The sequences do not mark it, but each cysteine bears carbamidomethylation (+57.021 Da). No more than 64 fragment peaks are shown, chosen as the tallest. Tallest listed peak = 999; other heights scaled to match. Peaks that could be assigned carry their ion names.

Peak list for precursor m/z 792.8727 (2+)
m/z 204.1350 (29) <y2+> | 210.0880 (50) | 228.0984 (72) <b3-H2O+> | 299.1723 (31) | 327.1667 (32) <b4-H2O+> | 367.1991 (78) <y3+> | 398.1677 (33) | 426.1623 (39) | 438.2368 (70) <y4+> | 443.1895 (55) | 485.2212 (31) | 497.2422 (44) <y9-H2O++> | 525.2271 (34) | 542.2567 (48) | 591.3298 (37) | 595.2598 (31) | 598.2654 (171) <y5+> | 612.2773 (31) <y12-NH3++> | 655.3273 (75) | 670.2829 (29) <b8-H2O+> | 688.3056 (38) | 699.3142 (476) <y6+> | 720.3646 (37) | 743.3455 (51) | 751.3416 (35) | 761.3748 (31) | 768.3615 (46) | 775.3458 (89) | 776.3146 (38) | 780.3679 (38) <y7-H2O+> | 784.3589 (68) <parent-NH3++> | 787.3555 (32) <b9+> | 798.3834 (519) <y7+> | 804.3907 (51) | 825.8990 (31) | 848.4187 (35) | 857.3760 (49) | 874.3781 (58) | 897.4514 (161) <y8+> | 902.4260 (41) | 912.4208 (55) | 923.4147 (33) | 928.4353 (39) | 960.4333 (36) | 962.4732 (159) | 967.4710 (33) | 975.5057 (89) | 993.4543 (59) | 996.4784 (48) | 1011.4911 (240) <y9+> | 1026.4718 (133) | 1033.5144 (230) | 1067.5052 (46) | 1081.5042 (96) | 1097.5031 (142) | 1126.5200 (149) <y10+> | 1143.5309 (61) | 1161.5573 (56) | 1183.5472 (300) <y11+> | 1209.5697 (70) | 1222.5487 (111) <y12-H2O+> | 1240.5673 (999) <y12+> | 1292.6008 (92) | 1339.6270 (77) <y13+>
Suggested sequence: ASSVGGDNVVTCAYGK
Assignment confidence: near certain
Modified residues: only the fixed ones | Chemical formula: C65H105N19O25S | Monoisotopic mass: 1583.7250 Da | Precursor error: +3.7 ppm | Matched intensity: 59% | Backbone bonds with an ion: 12 of 15 | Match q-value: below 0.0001 | Protein match: SAG-related sequence protein SRS40D (BN1205_065640, V4ZJH8) | Residues: 216-231 | Protein's organism: Toxoplasma gondii | Observed mass: 1583.731 Da

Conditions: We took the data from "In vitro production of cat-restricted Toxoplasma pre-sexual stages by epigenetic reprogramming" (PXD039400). Species in the dataset: Homo sapiens and Toxoplasma gondii RH. Cleavage enzyme: trypsin. Note that the instrument was Q Exactive HF.